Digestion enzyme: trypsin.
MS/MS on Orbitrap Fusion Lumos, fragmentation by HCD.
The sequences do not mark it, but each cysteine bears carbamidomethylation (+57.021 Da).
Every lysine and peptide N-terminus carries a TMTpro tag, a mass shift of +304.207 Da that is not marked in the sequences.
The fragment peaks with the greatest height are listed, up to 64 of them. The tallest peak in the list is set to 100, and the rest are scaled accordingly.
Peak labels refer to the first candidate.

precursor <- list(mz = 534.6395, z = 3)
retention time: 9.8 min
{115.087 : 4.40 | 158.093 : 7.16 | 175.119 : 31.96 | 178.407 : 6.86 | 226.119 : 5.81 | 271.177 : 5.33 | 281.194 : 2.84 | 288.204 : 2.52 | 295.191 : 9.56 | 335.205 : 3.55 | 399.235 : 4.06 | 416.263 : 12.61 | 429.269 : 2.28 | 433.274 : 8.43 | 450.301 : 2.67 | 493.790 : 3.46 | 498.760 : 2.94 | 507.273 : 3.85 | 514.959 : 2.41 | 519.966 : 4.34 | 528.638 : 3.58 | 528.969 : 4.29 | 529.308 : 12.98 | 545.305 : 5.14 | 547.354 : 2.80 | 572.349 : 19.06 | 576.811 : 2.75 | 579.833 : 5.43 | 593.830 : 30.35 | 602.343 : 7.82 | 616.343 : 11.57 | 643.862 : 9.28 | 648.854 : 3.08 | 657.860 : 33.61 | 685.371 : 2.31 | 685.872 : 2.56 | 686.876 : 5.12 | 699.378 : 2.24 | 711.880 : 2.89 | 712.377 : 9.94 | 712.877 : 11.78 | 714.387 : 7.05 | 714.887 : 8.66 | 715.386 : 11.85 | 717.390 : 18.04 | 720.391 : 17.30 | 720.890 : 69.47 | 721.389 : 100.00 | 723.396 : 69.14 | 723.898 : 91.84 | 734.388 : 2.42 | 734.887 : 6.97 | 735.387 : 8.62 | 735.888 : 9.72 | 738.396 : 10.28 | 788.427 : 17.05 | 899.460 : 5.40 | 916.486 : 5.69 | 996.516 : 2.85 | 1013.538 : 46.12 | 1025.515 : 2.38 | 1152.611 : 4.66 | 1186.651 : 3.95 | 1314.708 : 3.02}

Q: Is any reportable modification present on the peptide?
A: No, there is none to report.

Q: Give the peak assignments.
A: 175.119 y1, 288.204 y2, 416.263 y3, 545.305 y4, 616.343 y5, 717.390 y6, 788.427 y7, 916.486 y8, 1013.538 y9, 507.273 y9^2, 433.274 b1, 295.191 b2^2, 493.790 b6^2, 529.308 b7^2, 1186.651 b8, 593.830 b8^2, 1314.708 b9, 657.860 b9^2, 158.093 y1-NH3, 271.177 y2-NH3, 399.235 y3-NH3, 699.378 y6-H2O, 899.460 y8-NH3, 996.516 y9-NH3, 498.760 y9-NH3^2, 1152.611 y10-NH3, 576.811 y10-NH3^2, 572.349 b2-NH3, 335.205 b3-NH3^2, 648.854 b9-H2O^2, 528.638 parent-H2O^3, 528.969 parent-NH3^3, 226.119 internal PQ

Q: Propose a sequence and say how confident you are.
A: QRPQATAEQIR (very strong)

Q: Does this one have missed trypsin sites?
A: None were missed.

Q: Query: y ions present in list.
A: y1, y2, y3, y4, y5, y6, y7, y8 and y9.

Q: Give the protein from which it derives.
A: Ubiquitin-associated protein 2-like (UBAP2L, Q14157), residues 27 to 37.